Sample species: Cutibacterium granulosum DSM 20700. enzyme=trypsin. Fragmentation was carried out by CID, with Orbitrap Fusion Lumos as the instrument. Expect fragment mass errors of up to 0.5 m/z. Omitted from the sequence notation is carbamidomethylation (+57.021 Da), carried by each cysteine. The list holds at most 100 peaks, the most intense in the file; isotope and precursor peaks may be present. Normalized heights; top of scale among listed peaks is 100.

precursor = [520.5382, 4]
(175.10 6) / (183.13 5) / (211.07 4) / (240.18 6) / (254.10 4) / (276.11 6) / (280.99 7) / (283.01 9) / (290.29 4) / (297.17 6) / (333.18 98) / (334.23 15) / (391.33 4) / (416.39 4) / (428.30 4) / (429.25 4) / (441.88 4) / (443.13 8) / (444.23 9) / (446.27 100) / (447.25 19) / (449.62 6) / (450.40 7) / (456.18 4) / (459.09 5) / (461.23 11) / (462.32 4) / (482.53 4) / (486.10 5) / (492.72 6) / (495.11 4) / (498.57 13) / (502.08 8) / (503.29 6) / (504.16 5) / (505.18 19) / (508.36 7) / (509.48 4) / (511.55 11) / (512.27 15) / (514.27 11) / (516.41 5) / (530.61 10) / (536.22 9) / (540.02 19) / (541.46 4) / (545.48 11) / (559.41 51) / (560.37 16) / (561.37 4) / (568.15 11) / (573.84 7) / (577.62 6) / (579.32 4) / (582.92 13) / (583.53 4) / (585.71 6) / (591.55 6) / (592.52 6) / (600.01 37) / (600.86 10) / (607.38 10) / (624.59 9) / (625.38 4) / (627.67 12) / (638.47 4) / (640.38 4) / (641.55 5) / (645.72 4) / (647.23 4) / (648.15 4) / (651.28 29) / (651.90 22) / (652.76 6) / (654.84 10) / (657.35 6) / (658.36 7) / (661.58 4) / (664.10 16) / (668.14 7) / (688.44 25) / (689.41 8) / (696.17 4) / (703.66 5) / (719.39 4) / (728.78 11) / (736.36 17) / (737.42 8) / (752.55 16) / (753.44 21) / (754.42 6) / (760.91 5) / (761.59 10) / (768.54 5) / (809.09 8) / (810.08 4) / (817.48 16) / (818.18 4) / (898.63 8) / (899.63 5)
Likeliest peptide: KANFYEKGDKPLEIIGTR - 0.99
Mods: none | Formula: C94H151N25O28 | Calculated mass: 2078.1160 Da | Intensity explained: 51% | Backbone bonds with an ion: 12 of 17 | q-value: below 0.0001 | Source protein: Valine--tRNA ligase (valS, A0A9X5LTV8) | Location: 385-402 | Organism: Cutibacterium granulosum
Marked peaks: y4 (446.27) | y3 (333.18) | y5 (559.41) | y11^2 (600.01) | y17^3 (651.28) | y6 (688.44) | b6 (753.44) | y4 iso1 (447.25) | b6-NH3 (736.36) | b14^2 (817.48) | y12^2 (664.10) | y5 iso1 (560.37) | y16^3 (627.67) | b4 (461.23) | b4-NH3 (444.23) | y6 iso1 (689.41) | y8 (898.63) | b6-NH3 iso1 (737.42) | b6 iso1 (754.42) | b3-NH3 (297.17) | y1 (175.10) | y2 (276.11) | y8 iso1 (899.63) | b2-NH3 (183.13) | b13^2 (760.91) | b4 iso1 (462.32) | y4-H2O (428.30)